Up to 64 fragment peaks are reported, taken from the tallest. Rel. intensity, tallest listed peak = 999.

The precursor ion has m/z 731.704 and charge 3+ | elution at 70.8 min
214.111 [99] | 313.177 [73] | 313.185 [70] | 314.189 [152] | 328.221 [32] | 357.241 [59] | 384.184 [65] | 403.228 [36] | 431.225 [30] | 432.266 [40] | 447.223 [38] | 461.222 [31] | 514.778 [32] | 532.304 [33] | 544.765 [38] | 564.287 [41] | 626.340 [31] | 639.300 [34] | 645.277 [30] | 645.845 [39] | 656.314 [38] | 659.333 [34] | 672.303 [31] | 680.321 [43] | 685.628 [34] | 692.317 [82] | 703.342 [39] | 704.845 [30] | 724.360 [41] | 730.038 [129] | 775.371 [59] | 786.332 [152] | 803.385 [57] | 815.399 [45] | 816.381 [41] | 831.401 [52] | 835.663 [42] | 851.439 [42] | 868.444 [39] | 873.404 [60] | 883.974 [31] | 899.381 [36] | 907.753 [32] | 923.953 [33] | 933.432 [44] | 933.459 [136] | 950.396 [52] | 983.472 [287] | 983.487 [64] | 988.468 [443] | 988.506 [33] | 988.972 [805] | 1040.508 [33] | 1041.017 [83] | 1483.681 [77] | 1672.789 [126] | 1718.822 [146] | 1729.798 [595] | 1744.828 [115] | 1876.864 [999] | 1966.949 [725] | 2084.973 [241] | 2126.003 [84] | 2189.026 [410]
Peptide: no reliable match
Measured neutral mass: 2192.090 Da

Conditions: The peptides result from digestion with trypsin.